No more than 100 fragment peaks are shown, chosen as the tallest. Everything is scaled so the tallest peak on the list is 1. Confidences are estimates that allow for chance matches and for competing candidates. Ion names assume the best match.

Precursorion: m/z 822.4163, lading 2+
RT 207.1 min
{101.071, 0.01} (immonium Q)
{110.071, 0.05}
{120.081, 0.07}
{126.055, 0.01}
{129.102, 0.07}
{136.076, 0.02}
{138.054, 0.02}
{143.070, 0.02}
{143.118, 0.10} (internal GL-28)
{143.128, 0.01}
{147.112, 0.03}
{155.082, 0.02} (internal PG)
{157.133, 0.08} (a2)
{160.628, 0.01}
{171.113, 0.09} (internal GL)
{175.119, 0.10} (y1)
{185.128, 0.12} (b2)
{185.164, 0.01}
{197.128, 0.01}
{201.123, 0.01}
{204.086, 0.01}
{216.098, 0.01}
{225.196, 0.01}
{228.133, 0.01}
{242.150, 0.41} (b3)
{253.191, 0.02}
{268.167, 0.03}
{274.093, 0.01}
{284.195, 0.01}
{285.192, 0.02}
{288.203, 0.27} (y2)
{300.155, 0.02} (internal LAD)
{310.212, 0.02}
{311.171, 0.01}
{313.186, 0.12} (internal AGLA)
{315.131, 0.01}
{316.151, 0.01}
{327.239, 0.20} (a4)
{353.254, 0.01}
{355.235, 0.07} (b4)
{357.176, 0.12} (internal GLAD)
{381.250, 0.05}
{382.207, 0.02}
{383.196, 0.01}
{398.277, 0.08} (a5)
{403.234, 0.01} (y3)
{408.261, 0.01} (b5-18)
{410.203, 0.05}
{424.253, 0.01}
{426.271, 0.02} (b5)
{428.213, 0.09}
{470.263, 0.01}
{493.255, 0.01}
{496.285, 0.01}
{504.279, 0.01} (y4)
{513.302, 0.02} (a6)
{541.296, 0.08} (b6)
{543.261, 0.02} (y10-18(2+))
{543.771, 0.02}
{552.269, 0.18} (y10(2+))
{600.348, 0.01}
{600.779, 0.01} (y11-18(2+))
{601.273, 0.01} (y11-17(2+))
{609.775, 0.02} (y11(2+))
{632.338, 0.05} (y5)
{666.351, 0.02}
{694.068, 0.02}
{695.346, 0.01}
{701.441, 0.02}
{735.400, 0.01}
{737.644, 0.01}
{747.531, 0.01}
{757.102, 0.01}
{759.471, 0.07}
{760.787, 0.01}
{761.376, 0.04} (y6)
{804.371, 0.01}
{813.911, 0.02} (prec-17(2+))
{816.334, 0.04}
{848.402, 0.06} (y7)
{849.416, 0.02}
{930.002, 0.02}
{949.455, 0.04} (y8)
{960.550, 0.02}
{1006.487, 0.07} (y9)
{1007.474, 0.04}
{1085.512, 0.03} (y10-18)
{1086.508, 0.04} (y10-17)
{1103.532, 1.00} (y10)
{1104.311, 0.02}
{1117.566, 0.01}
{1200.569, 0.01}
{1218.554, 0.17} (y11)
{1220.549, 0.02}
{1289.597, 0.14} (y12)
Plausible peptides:
- LAGLADPGTSEQTDLR, 0.99
PTMs: none
Calculated mass: 1642.8162 Da
Precursor error: +1.1 ppm
Order taken from the database: L1-A2

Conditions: The material is from Homo sapiens. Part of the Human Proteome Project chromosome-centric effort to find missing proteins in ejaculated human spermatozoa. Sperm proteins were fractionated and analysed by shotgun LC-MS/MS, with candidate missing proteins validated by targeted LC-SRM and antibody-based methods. Recorded for this sample: material: ejaculated spermatozoa. Protein cleavage by trypsin. MS/MS fragmentation: HCD.